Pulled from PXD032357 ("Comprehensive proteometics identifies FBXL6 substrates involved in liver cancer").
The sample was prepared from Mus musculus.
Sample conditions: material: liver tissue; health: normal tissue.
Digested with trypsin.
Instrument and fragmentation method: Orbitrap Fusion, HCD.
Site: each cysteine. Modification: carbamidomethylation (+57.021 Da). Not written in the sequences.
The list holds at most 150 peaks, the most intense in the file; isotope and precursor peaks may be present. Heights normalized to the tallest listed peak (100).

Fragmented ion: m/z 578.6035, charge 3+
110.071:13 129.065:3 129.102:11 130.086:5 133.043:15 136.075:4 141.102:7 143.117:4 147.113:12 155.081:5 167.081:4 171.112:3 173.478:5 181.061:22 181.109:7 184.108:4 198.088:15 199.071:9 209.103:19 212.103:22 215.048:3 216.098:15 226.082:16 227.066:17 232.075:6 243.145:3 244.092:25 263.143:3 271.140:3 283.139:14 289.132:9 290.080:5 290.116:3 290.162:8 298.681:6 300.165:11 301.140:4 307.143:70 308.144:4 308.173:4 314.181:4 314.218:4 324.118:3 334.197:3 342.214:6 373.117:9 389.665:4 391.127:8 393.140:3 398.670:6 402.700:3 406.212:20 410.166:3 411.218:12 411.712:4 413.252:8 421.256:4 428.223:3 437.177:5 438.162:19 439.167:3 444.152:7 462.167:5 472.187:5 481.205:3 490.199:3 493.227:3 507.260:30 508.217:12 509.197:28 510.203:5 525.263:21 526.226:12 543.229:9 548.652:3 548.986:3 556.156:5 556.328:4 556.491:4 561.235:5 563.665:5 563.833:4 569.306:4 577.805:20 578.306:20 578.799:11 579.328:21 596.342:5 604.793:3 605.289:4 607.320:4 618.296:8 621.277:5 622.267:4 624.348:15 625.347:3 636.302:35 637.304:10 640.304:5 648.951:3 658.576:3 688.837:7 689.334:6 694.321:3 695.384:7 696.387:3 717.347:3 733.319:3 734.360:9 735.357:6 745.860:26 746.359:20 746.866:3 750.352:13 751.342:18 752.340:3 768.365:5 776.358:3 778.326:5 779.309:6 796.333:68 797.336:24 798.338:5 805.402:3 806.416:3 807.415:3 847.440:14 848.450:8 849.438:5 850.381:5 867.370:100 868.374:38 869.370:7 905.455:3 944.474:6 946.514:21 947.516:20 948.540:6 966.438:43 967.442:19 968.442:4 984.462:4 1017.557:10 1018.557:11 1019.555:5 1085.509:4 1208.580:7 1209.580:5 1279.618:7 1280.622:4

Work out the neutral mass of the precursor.
1732.789 Da, the result of (m/z minus 1.00728) times 3.

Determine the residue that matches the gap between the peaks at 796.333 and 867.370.
Gap of 71.037 observed, consistent with residue mass 71.037 for alanine (A).

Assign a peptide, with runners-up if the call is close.
1) QDPNAK[GG]VACETVCK (prob. 0.99)

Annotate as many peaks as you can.
147.11 → y1+
307.14 → y2+
406.21 → y3+
507.26 → y4+
636.30 → y5+
796.33 → y6+
398.67 → y6++
867.37 → y7+
966.44 → y8+
1208.58 → y9+
604.79 → y9++
1279.62 → y10+
640.30 → y10++
745.86 → y12++
244.09 → b2+
526.23 → b5+
768.37 → b6+
129.10 → y1-H2O+
130.09 → y1-NH3+
289.13 → y2-H2O+
290.12 → y2-NH3+
618.30 → y5-H2O+
778.33 → y6-H2O+
779.31 → y6-NH3+
389.67 → y6-H2O++
226.08 → b2-H2O+
227.07 → b2-NH3+
324.12 → b3-NH3+
437.18 → b4-H2O+
438.16 → b4-NH3+
508.22 → b5-H2O+
509.20 → b5-NH3+
750.35 → b6-H2O+
751.34 → b6-NH3+
216.10 → a2+
143.12 → int. VA-CO
171.11 → int. VA
184.11 → int. PN-CO
212.10 → int. PN
232.08 → int. AC
283.14 → int. PNA
290.08 → int. CE
314.18 → int. AK[GG]
314.22 → int. K[GG]V-CO
342.21 → int. K[GG]V
373.12 → int. CET-H2O
391.13 → int. CET
413.25 → int. AK[GG]V
428.22 → int. NAK[GG]
462.17 → int. ACET
490.20 → int. CETV
624.35 → int. PNAK[GG]V
695.38 → int. PNAK[GG]VA
133.04 → imm C(cam)
308.14 → y2+ isotope
439.17 → b4-NH3+ isotope
510.20 → b5-NH3+ isotope
605.29 → y9++ isotope
625.35 → int. PNAK[GG]V isotope
637.30 → y5+ isotope
696.39 → int. PNAK[GG]VA isotope
746.36 → y12++ isotope
746.87 → y12++ 2nd isotope
752.34 → b6-NH3+ isotope
797.34 → y6+ isotope
798.34 → y6+ 2nd isotope
868.37 → y7+ isotope
869.37 → y7+ 2nd isotope
967.44 → y8+ isotope
968.44 → y8+ 2nd isotope
1209.58 → y9+ isotope
1280.62 → y10+ isotope